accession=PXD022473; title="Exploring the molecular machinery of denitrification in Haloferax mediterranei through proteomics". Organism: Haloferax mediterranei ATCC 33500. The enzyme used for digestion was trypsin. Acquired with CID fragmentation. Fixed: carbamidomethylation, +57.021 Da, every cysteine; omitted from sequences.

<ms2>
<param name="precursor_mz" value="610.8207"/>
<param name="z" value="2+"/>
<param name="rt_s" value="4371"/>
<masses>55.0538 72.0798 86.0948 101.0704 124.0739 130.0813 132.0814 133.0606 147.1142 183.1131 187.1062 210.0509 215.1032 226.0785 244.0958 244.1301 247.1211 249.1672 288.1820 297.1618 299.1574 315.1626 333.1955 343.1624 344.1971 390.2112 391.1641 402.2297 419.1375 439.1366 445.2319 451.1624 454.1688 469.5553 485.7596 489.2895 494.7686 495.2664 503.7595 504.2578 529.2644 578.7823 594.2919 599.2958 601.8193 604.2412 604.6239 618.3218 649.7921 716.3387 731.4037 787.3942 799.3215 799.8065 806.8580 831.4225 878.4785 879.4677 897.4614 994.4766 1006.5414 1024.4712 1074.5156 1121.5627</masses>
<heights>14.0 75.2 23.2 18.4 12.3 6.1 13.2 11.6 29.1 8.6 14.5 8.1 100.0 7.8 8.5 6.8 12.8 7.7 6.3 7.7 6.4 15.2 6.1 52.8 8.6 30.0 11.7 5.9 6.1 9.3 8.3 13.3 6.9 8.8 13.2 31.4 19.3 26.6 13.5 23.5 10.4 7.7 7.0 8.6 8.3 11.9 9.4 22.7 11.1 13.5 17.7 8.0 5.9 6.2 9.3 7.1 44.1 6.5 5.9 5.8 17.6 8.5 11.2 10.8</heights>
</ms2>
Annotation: 215.1032 b2+; 72.0798 imm V; 343.1624 b3+; 878.4785 y7+; 489.2895 y4+; 390.2112 y3+; 147.1142 y1+; 495.2664 y8-NH3++; 86.0948 imm L/I; 618.3218 y5+; 494.7686 y8-H2O++; 101.0704 imm Q; 731.4037 y6+; 1006.5414 y8+; 315.1626 a3+; 187.1062 a2+; 391.1641 int DQF; 1074.5156 b9+; 1121.5627 y9+; 601.8193 p-H2O++; 831.4225 b7+; 333.1955 y2+
Top candidate: VDQFLEVGWK (confidence 99%)
Modifications: none
Monoisotopic mass: 1219.6237 Da
Error: +2.6 ppm
Share of listed intensity explained: 60%
Bonds covered: 9 of 9
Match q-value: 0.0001
Species: Haloferax mediterranei
Order not fixed by the main ion series: none